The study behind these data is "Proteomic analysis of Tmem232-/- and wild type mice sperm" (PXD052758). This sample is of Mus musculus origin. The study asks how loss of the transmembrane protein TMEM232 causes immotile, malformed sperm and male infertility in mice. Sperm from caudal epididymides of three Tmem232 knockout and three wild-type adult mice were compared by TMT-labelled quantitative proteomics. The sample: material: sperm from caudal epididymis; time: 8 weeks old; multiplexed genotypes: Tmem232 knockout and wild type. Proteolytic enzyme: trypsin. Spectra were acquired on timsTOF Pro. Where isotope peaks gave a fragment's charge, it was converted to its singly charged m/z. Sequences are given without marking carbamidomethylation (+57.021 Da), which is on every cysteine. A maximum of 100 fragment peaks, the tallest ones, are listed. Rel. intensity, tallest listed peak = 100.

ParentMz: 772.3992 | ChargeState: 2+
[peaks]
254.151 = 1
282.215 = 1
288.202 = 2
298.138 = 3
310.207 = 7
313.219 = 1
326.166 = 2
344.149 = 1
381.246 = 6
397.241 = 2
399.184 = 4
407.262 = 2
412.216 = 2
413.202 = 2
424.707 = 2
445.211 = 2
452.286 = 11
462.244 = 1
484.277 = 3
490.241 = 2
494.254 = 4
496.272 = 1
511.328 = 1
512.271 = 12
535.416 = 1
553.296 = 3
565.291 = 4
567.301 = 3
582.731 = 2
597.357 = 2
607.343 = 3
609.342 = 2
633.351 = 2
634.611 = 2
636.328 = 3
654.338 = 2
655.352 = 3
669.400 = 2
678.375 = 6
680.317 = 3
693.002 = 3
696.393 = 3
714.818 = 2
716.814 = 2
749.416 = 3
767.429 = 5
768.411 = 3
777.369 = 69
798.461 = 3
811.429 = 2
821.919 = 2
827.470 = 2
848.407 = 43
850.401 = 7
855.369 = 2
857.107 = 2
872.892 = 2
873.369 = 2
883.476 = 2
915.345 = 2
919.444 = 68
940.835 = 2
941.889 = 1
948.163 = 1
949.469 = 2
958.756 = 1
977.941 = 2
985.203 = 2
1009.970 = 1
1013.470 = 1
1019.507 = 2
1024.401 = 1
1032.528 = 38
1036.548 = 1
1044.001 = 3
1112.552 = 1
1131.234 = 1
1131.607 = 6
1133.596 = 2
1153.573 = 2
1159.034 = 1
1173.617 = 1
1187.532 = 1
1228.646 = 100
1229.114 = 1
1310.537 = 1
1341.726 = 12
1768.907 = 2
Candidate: DSLPVIAAPSMWTR [firm]
Mods: none; Protein: Golgi resident protein GCP60 (Acbd3, Q8BMP6); Location: 361-374; Organism: Mus musculus; Neutral mass: 1542.784 Da; Order not fixed by the main ion series: D1-S2, S10-M11, W12-R14
Marked peaks:
298.138: b3-H2O
381.246: int(PVIA)
397.241: int(SLPV)
413.202: b4
424.707: y7^2
452.286: int(PVIAA)
462.244: y3
484.277: a5
494.254: b5-H2O
512.271: b5
607.343: b6-H2O
678.375: b7-H2O
680.317: y5
696.393: b7
749.416: b8-H2O
767.429: b8
777.369: y6
848.407: y7
919.444: y8
1032.528: y9
1131.607: y10
1228.646: y11
1341.726: y12